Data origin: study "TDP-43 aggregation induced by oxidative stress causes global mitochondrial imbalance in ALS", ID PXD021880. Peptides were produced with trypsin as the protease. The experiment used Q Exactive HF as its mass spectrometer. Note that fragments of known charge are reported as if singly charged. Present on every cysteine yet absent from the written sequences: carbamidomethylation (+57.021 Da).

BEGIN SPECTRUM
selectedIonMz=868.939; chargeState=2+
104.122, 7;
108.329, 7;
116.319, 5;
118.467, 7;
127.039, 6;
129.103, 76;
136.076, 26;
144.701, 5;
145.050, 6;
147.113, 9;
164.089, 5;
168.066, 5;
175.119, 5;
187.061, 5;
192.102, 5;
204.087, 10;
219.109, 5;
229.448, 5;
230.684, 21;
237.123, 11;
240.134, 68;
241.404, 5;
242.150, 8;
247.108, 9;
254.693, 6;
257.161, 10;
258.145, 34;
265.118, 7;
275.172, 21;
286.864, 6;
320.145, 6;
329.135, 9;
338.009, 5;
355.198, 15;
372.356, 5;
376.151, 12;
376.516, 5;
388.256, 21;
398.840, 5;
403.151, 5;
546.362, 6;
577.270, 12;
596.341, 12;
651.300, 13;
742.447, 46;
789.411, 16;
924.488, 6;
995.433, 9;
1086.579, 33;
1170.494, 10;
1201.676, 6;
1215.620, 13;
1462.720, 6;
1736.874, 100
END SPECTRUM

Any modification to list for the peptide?
None to report.

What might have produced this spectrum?
YTEKESEQPEKLQK (near certain)

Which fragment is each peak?
y1-H2O+: 129.103
immonium Y: 136.076
y1+: 147.113
a2+: 237.123
b2-H2O+: 247.108
y2-H2O+: 257.161
y2-NH3+: 258.145
b2+: 265.118
y2+: 275.172
internal-PEK: 355.198
b3-H2O+: 376.151
y3+: 388.256
internal-PEKLQ: 596.341
b5+: 651.300
y6+: 742.447
b8+: 995.433
y9+: 1086.579
y10+: 1215.620
b12+: 1462.720
precursor+: 1736.874

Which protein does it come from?
E3 ubiquitin-protein ligase RBBP6 (Rbbp6, P97868), residues 1363 to 1376.

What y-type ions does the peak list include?
y1, y2, y3, y6, y9 and y10.

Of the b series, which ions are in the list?
b2, b5, b8 and b12.

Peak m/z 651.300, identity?
m/z 651.300 is b5+: the first 5 residues (YTEKE), charge 1+.